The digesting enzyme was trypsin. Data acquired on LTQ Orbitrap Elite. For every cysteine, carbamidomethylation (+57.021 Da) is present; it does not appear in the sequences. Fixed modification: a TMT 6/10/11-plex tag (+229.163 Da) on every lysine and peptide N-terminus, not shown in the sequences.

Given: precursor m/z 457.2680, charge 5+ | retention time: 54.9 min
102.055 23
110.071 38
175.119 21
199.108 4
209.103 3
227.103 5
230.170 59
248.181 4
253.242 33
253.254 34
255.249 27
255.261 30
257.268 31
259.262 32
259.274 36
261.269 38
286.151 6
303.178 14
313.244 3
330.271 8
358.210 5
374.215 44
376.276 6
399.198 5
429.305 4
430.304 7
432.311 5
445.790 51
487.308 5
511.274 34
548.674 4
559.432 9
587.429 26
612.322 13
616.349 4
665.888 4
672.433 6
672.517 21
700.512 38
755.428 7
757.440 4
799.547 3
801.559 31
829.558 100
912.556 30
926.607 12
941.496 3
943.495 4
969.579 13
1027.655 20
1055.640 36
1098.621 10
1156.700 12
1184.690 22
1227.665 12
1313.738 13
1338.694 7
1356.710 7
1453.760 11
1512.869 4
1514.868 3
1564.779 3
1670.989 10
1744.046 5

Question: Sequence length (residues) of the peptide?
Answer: 13 residues long.

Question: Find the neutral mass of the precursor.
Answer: 2281.304 Da, obtained as 5 × (m/z − 1.00728).

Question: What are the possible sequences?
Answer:
- KIEPEEEKTHAQR: almost certain, 99%

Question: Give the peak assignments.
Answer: y1 = 175.119; y2 = 303.178; y3 = 374.215; y4 = 511.274; y5 = 612.322; y6 = 969.579; y7 = 1098.621; y8 = 1227.665; y9 = 1356.710; y10 = 1453.760; b1 = 587.429; b2 = 700.512; b3 = 829.558; b4 = 926.607; b6 = 1184.690; b7 = 1313.738; b8 = 1670.989; y2-NH3 = 286.151; y9-H2O = 1338.694; y11-H2O = 1564.779; a1 = 559.432; a2 = 672.517; a3 = 801.559; a6 = 1156.700; int EP-CO = 199.108; int HA = 209.103; int EP = 227.103; int EK = 487.308; int EEK = 616.349; int PEEEKT = 943.495; immonium E = 102.055; immonium H = 110.071; whole tag = 230.170

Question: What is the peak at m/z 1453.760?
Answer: That peak, m/z 1453.760, is y10: the last 10 residues (PEEEKTHAQR), charge 1+.

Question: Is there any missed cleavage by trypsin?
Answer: The enzyme failed to cut after K1 and K8, giving a count of 2.

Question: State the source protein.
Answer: Large subunit ribosomal protein L38 (MGAL_10B074760, A0A8B6FLV6), residues 32 to 44.

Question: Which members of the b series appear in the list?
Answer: b1, b2, b3, b4, b6, b7 and b8.